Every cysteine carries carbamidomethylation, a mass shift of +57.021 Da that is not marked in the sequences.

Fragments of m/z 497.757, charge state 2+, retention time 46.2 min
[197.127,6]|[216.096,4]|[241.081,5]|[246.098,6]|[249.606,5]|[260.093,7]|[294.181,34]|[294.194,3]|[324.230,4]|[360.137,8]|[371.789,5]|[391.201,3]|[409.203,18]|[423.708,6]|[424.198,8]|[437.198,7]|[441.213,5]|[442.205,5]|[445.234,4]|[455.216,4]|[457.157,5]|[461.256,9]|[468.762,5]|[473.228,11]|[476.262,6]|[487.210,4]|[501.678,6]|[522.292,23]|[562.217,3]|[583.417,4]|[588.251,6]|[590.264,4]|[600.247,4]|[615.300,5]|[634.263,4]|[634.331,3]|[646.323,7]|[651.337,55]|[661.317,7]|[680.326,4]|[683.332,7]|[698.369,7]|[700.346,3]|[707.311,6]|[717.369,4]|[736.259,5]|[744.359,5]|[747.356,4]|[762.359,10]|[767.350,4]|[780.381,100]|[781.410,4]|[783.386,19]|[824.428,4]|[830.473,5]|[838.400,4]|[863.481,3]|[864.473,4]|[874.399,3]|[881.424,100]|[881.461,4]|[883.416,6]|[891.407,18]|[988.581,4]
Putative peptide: LTEELDFK
Assignment confidence: almost certain
Chemical formula: C45H71N9O16; Monoisotopic mass: 993.5019 Da; Order taken from the database: F7-K8
Identified fragments: b2-18 197.127, y2 294.181, int TEE 360.137, y3-18 391.201, y3 409.203, y7^2 441.213, b4-18 455.216, b4 473.228, y4 522.292, y5 651.337, b6-18 683.332, y6-18 762.359, y6 780.381, y7 881.424

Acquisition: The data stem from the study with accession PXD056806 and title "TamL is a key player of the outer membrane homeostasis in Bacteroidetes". The material is from Flavobacterium johnsoniae. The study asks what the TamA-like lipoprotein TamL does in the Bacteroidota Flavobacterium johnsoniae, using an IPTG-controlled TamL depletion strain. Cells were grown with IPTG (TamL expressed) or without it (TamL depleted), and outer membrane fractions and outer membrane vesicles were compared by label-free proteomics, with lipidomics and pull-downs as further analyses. Sample details: medium: CYE medium. Digestion: trypsin. The data come from timsTOF Pro.